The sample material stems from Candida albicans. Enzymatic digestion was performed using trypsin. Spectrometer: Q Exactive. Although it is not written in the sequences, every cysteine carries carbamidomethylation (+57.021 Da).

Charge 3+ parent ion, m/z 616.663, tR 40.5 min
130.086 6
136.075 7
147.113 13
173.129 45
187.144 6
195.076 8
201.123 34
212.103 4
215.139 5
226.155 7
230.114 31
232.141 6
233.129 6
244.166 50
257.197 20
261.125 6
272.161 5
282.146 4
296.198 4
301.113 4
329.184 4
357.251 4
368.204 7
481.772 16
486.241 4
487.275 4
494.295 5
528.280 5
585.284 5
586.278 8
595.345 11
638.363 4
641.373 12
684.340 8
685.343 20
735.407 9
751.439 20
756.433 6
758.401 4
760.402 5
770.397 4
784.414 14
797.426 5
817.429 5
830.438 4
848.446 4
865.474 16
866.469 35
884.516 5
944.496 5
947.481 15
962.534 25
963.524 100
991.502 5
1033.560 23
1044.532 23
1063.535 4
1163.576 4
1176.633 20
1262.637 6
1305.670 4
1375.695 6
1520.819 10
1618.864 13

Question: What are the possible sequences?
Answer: TQVTIEYEKDGGAVIPK
Probability: 99%
Not ruled out: -

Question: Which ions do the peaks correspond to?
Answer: 147.113: y1, 244.166: y2, 357.251: y3, 756.433: y8, 884.516: y9, 1176.633: y11, 1305.670: y12, 760.402: y14++, 1618.864: y15, 230.114: b2, 329.184: b3, 130.086: y1-NH3, 226.155: y2-H2O, 212.103: b2-H2O, 301.113: int(DGGA), 136.075: imm Y
Probable co-eluting peptide: TVAPNGVTFTVK (2+, m/z 617.35): 201.123: b2, 272.161: b3, 494.295: y4, 595.345: y5, 751.439: y7, 865.474: y8, 962.534: y9